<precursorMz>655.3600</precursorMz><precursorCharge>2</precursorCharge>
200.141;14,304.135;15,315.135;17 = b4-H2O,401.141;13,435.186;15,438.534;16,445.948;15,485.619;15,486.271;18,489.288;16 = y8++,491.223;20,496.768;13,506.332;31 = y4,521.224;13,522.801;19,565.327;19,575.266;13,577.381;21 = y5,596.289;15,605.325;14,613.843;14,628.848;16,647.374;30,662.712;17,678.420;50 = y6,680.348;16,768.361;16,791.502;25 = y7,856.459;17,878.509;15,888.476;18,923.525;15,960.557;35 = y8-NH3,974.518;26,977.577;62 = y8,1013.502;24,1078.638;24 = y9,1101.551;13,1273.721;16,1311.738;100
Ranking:
- GSSTWLTAFVLK: very strong, 99%
Modified residues: none; Chemical formula: C62H96N14O17; Mass error: -1.8 ppm; Backbone bonds with an ion: 6 of 11; Source protein: Complement C4-B (C4B, P0C0L5); Location: 1073-1084; Order taken from the database: G1-S3, F9-K12

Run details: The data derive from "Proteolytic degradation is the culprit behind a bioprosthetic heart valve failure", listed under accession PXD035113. Material from Homo sapiens was analysed. Digestion of the proteins employed trypsin. Source instrument: maXis.